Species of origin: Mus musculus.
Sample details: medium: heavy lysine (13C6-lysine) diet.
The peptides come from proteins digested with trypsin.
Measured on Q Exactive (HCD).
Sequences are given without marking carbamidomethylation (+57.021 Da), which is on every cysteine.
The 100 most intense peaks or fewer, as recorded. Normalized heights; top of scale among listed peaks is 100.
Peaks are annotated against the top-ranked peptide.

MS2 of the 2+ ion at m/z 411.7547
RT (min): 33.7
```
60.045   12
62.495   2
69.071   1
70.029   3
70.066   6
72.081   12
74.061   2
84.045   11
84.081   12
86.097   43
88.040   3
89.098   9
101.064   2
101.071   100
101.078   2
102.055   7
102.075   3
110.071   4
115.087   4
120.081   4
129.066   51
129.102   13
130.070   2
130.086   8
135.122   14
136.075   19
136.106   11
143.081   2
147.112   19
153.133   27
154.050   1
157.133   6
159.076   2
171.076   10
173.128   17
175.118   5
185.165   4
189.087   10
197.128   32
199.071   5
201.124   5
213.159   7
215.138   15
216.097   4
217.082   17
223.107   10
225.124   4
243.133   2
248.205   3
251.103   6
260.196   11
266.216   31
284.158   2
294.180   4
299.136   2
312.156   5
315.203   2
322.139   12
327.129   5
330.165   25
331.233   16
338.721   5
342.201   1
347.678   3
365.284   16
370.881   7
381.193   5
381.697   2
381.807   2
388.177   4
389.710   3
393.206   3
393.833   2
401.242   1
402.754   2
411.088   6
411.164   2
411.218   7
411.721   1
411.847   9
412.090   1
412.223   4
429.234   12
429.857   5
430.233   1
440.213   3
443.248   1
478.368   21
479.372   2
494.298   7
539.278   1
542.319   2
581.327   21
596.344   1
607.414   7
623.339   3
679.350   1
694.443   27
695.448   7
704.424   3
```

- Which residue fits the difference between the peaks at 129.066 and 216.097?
  gap=87.031; residue=serine (S); residue mass=87.032

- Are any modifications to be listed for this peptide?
  Yes. What should be reported: a heavy SILAC label on K8.

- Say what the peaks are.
  60.045 (imm. S); 72.081 (imm. V); 84.045 (imm. E-H2O); 86.097 (imm. L/I); 101.071 (a2); 102.055 (imm. E); 102.075 (a2+i); 129.066 (b2); 130.070 (b2+i); 135.122 (y1-H2O); 136.106 (y1-NH3); 153.133 (y1); 159.076 (AS internal); 185.165 (IV-CO internal); 189.087 (SE-CO internal); 199.071 (SE-H2O internal); 213.159 (IV internal); 215.138 (EI-CO internal); 216.097 (b3); 217.082 (SE internal); 225.124 (EI-H2O internal); 243.133 (EI internal); 248.205 (y2-H2O); 266.216 (y2); 312.156 (SEI-H2O internal); 327.129 (b4-H2O); 330.165 (SEI internal); 338.721 (y6-H2O²⁺); 342.201 (EIV internal); 365.284 (y3); 429.234 (SEIV internal); 430.233 (SEIV internal+i); 440.213 (b5-H2O); 478.368 (y4); 479.372 (y4+i); 539.278 (b6-H2O); 607.414 (y5); 694.443 (y6); 695.448 (y6+i)

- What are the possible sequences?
  GASEIVLK(+6)
Est. probability: 0.99

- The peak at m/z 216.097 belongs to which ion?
  The m/z 216.097 peak is b3, meaning the first 3 residues (GAS), charge 1+.

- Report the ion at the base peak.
  Identity of m/z 101.071: a2 - the first 2 residues (GA), charge 1+, minus CO.

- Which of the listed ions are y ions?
  y1, y2, y3, y4, y5 and y6.

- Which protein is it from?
  Plasma membrane calcium-transporting ATPase 2 (Atp2b2, Q9R0K7), residues 581 to 588.